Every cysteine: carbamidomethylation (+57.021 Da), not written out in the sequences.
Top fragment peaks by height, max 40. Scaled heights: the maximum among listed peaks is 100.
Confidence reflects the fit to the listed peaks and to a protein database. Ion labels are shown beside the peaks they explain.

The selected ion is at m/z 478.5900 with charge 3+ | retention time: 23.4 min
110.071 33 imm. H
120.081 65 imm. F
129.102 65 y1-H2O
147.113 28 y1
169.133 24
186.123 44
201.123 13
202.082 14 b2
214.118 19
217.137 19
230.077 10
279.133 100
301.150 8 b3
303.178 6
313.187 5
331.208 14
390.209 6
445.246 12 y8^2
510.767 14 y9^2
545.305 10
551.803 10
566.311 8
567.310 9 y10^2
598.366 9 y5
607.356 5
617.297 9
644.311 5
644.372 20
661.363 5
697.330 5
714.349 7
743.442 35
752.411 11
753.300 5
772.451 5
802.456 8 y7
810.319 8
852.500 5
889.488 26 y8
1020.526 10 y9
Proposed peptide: NSVLMSGFSHKVK - confident, 99%
PTMs: none | Error: -1.0 ppm | Matched intensity: 42% | Bonds covered: 7 of 12 | Neutral mass: 1432.748 Da | Order not fixed by the main ion series: N1-S2, G7-F8, S9-V12

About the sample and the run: The sample derives from Homo sapiens. Proteolysis was carried out with trypsin. Note that fragmentation was by HCD.